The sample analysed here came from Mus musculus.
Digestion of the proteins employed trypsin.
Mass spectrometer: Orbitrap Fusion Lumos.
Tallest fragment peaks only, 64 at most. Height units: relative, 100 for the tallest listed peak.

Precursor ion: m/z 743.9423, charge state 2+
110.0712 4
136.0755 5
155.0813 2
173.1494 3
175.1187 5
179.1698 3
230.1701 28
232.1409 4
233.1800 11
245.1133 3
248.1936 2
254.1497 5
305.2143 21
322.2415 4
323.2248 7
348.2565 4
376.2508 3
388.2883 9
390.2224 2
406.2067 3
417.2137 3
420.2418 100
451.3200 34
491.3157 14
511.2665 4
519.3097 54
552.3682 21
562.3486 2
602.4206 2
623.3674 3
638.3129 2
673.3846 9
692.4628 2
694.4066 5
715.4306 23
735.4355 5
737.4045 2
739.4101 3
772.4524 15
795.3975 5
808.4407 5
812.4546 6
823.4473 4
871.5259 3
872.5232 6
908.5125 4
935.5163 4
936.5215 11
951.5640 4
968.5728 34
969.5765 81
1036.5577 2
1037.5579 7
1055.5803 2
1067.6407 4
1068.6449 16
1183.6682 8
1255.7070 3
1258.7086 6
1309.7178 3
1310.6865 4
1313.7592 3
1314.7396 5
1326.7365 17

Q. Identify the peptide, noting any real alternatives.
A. (tmtpro)-DVPGVYTK(tmtpro) - 0.99

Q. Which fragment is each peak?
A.
mz,ion
136.0755,Imm-Y
155.0813,PG internal
254.1497,VPG internal
305.2143,cleaved tag
417.2137,PGVY internal
420.2418,b1+
451.3200,y1+
491.3157,a2+
519.3097,b2+
552.3682,y2+
673.3846,b4+
715.4306,y3+
735.4355,parent-NH3++
772.4524,b5+
871.5259,y5+
935.5163,b6+
968.5728,y6+
1036.5577,b7+
1067.6407,y7+

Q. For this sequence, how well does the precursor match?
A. The theoretical m/z is 743.9417, which gives an error of +0.8 ppm.

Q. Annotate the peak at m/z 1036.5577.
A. m/z 1036.5577 is due to b7+, that is, the first 7 residues (DVPGVYT), charge 1+.

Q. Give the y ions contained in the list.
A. y1, y2, y3, y5, y6 and y7.